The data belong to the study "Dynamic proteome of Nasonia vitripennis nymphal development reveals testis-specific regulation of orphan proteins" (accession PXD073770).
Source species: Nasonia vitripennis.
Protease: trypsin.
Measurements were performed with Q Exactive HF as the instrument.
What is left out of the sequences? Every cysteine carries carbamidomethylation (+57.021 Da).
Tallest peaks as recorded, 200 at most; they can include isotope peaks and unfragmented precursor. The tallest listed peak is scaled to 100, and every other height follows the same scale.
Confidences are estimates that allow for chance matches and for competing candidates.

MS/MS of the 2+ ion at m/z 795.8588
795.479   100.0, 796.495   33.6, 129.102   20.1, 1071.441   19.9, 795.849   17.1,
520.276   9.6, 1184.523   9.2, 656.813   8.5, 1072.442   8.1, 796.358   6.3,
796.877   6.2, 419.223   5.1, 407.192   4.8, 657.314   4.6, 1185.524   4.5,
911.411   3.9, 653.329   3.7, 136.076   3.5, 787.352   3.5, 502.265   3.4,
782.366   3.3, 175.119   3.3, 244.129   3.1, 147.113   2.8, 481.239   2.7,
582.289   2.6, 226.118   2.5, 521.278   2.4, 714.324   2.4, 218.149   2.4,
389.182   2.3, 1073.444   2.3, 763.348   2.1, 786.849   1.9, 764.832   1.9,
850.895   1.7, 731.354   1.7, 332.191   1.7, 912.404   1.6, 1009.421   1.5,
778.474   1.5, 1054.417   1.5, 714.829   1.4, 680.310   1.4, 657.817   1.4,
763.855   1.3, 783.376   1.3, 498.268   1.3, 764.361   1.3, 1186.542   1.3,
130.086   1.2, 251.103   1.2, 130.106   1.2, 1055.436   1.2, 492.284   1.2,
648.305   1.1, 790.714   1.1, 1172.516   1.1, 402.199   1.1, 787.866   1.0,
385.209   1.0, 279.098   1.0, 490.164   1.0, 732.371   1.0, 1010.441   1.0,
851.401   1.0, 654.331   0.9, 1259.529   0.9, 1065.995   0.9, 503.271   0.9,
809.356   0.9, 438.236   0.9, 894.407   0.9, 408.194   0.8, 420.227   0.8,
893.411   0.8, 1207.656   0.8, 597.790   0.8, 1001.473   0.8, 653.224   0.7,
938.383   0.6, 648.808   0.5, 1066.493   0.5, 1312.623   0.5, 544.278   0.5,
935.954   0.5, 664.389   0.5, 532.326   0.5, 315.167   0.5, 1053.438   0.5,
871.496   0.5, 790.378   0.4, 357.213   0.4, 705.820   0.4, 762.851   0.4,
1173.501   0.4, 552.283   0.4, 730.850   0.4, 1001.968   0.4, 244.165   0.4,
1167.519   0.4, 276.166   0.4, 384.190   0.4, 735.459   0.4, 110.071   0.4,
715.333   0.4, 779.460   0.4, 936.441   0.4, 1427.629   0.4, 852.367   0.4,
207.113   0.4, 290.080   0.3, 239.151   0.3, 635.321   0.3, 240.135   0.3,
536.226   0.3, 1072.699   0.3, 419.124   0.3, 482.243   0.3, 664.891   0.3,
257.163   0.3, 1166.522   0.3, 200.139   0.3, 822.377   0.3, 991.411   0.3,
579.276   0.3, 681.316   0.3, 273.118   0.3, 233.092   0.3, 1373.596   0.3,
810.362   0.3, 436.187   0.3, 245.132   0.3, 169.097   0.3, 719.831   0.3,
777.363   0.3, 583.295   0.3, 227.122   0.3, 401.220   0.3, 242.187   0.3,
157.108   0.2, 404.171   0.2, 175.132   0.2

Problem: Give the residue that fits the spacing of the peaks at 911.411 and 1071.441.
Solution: The observed gap, 160.030, agrees with the residue mass of cysteine (C) with carbamidomethylation, 160.031.

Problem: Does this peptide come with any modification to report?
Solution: No, there is none to report.

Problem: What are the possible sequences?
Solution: {"YDKICEEAYSNAK": 0.99}

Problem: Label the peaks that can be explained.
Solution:
- 129.102: y1-H2O
- 1071.441: y9
- 520.276: b4
- 1184.523: y10
- 656.813: y11^2
- 1072.442: y9 isotope
- 419.223: y4
- 407.192: b3
- 657.314: y11^2 isotope
- 1185.524: y10 isotope
- 911.411: y8
- 653.329: y6
- 136.076: imm(Y)
- 787.352: prec-NH3^2
- 502.265: b4-H2O
- 782.366: y7
- 244.129: int DK
- 147.113: y1
- 582.289: y5
- 521.278: b4 isotope
- 714.324: y12^2
- 218.149: y2
- 389.182: b3-H2O
- 1073.444: y9 2nd isotope
- 786.849: prec-H2O^2
- 332.191: y3
- 1009.421: b8
- 1054.417: y9-NH3
- 714.829: y12^2 isotope
- 680.310: b5
- 657.817: y11^2 2nd isotope
- 783.376: y7 isotope
- 130.086: y1-NH3
- 251.103: a2
- 130.106: y1-H2O isotope
- 492.284: a4
- 648.305: y11-NH3^2
- 402.199: y4-NH3
- 279.098: b2
- 654.331: y6 isotope
- 1259.529: b10
- 503.271: b4-H2O isotope
- 809.356: b6
- 894.407: y8-H2O isotope
- 408.194: b3 isotope
- 420.227: y4 isotope
- 893.411: y8-H2O
- 938.383: b7
- 648.808: y11-NH3^2 isotope
- 1312.623: y11
- 315.167: y3-NH3
- 1053.438: y9-H2O
- 357.213: int DKI
- 705.820: y12-NH3^2
- 1167.519: y10-NH3
- 715.333: y12^2 2nd isotope
- 1427.629: y12
- 290.080: int CE
- 635.321: y6-H2O
- 536.226: y9^2
- 419.124: int CEE
- 1166.522: y10-H2O
- 200.139: y2-H2O
- 991.411: b8-H2O
- 681.316: b5 isotope
- 273.118: int SNA
- 810.362: b6 isotope
- 245.132: int DK isotope
- 583.295: y5 isotope
- 401.220: y4-H2O
- 242.187: int KI

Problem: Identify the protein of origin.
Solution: 2-oxoglutarate dehydrogenase complex component E1 (A0A7M7QH31), residues 590 to 602 (shared; other genes: 6).

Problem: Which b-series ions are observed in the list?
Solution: b2, b3, b4, b5, b6, b7, b8 and b10.